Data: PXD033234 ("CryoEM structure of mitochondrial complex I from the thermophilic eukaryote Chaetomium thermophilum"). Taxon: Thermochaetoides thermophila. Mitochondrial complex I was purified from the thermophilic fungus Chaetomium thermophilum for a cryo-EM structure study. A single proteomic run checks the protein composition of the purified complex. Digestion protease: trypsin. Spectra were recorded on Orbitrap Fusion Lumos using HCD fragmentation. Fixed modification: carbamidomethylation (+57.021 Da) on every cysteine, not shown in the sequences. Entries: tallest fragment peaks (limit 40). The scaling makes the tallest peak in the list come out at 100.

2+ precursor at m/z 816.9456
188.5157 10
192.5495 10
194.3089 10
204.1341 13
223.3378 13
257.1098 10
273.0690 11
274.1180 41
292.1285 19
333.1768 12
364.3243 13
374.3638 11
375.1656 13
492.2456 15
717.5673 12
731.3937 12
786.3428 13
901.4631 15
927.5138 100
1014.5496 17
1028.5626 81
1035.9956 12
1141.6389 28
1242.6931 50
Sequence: GSFVTITPVGEVLEGK [confident, 99%]
Modifications: none | Elemental formula: C74H121N17O24 | Calculated mass: 1631.8770 Da | Error: -0.2 ppm | Matched intensity: 69% | Source protein: Pantoate--beta-alanine ligase (CTHT_0031170, G0S4J3) | Protein positions: 146-161 | Observed mass: 1631.877 Da | Order taken from the database: G1-F3, P8-V9, G10-L13, G15-K16
Peaks accounted for: 204.1341 y2 | 274.1180 b3-H2O | 292.1285 b3 | 333.1768 y3 | 492.2456 b5 | 731.3937 y7 | 927.5138 y9 | 1028.5626 y10 | 1141.6389 y11 | 1242.6931 y12